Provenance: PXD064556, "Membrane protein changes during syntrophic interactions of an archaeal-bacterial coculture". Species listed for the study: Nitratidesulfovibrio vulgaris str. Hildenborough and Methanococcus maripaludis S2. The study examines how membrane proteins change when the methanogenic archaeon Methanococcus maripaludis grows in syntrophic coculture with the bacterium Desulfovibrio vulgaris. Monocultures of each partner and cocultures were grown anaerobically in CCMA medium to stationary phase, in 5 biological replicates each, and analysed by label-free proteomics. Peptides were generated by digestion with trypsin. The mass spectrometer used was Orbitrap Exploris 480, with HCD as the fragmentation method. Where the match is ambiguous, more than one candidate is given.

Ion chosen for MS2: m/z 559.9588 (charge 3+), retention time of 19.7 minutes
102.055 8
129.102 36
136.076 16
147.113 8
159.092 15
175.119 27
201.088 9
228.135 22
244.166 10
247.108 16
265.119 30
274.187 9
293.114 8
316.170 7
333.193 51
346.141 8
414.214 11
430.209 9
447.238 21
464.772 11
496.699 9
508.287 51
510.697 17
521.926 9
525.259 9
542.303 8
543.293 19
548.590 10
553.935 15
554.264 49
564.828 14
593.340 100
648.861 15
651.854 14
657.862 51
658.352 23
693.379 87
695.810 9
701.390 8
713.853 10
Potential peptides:
1) EYAEGISGREQLAVR: near certain, 99%
Formula: C71H116N22O25 | Monoisotopic mass: 1676.8482 Da | Mass error: +3.8 ppm | Matched intensity: 52% | Backbone bonds with an ion: 8 of 14 | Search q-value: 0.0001
Interpreted peaks: 175.119 -> y1 | 274.187 -> y2 | 464.772 -> y8 2+ | 508.287 -> y9 2+ | 564.828 -> y10 2+ | 593.340 -> y11 2+ | 657.862 -> y12 2+ | 693.379 -> y13 2+ | 293.114 -> b2 | 648.861 -> y12-H2O 2+ | 346.141 -> b3-H2O | 102.055 -> a1 | 265.119 -> a2 | 201.088 -> int(AE) | 136.076 -> Y immonium